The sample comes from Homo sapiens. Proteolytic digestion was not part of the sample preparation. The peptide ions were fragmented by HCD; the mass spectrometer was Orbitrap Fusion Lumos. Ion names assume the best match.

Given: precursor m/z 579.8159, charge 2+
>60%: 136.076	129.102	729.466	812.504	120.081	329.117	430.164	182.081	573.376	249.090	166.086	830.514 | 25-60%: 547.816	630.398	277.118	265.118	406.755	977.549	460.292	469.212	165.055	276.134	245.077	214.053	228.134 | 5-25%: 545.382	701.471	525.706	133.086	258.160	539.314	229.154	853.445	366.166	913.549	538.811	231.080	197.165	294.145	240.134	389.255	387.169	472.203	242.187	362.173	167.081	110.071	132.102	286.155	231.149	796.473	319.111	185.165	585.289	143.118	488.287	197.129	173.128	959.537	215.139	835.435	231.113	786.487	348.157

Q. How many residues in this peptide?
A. The peptide is 10 residues long.

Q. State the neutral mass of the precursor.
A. 1157.617 Da, i.e. (m/z − 1.00728) × 2.

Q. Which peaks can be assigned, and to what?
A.
182.081  y1
329.117  y2
430.164  y3
242.187  b2
389.255  b3
460.292  b4
573.376  b5
630.398  b6
729.466  b7
830.514  b8
977.549  b9
265.118  y2-CH4SO
366.166  y3-CH4SO
853.445  y8-CH4SO
812.504  b8-H2O
406.755  b8-H2O(2+)
913.549  b9-CH4SO
959.537  b9-H2O
545.382  a5
701.471  a7
547.816  prec-CH4SO(2+)
231.080  int. TM[+15.9949]-H2O
249.090  int. TM[+15.9949]
348.157  int. VTM[+15.9949]
120.081  immonium F
136.076  immonium Y

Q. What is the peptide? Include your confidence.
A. KLFALGVTM[+15.9949]Y
Probability correct: 99%

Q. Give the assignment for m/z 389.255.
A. For m/z 389.255, the assignment is b3: the first 3 residues (KLF), charge 1+.

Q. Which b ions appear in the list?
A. b2, b3, b4, b5, b6, b7, b8 and b9.

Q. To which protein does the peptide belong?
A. Urocanate hydratase (UROC1, Q96N76), residues 193 to 202.